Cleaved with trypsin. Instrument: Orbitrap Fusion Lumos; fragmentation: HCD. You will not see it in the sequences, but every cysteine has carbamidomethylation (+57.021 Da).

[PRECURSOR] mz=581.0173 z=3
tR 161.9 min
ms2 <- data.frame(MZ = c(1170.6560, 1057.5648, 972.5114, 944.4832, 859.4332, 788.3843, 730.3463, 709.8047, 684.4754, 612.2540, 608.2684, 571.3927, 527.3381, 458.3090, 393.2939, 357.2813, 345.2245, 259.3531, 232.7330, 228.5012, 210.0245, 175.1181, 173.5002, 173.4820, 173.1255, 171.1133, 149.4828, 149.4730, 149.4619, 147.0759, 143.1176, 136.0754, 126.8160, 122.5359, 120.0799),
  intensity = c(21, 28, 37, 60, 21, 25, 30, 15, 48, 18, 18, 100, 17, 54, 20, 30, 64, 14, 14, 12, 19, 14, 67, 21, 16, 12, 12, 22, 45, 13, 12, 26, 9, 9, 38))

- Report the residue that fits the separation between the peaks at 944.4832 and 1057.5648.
  Here the gap is 113.0816, a match for leucine or isoleucine (L/I) with its residue mass of 113.0841.

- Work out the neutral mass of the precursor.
  Take the m/z, subtract 1.00728, multiply what remains by 3, and you get 1740.030 Da.

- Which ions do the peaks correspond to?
  - 175.1181: y1 +R
- 345.2245: y3 +GL
- 458.3090: y4 +I
- 571.3927: y5 +L
- 684.4754: y6 +I
- 527.3381: b4
- 944.4832: b8
- 1057.5648: b9 +I
- 1170.6560: b10 +I
- 143.1176: internal IG-CO
- 171.1133: internal IG

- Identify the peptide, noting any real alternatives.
  KVWINTSDIILIGLR
Estimated confidence: 99%
Close rivals: n/a